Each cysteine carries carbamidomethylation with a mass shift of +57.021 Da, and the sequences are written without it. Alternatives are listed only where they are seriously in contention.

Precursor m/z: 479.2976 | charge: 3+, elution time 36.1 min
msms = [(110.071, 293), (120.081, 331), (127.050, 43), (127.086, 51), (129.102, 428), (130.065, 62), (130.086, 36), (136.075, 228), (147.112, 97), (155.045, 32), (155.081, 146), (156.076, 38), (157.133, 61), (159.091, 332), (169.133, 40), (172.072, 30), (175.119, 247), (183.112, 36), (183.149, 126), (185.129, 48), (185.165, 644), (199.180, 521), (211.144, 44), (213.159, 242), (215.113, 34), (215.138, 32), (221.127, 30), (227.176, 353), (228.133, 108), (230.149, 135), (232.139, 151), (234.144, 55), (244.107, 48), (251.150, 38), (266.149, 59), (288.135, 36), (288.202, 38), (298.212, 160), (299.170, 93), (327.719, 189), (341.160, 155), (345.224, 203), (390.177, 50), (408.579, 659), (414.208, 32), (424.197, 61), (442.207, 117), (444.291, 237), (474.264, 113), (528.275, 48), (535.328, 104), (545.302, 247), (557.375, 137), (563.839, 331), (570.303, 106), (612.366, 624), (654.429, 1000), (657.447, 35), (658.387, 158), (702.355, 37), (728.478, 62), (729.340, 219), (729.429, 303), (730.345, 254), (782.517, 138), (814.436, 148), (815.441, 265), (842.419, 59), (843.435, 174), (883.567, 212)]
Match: IVPGWTKPIVIGR
Probability: 0.99
Modified residues: none; Formula: C69H114N18O15; Intensity explained: 54%; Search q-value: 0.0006; Observed mass: 1434.871 Da
Fragment ions: 654.429: y6, 408.579: y11+++, 185.165: a2, 612.366: y11++, 159.091: Imm-W, 563.839: y10++, 175.119: y1, 213.159: b2, 444.291: y4, 883.567: y8, 345.224: y3, 327.719: y6++, 341.160: internal PGW, 232.139: y2, 155.081: internal PG, 782.517: y7, 557.375: y5, 230.149: internal TK, 183.149: internal PI-CO, 442.207: internal PGWT, 570.303: internal PGWTK, 535.328: y9++, 127.086: internal PG-CO, 244.107: internal GW, 211.144: internal PI, 288.135: internal WT, 215.113: y2-NH3

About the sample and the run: Experimental condition: material: salivary glands (mature females); extract: soluble protein, trypsin digest. Enzyme used for proteolysis: trypsin. Analysis was carried out on Q Exactive Plus.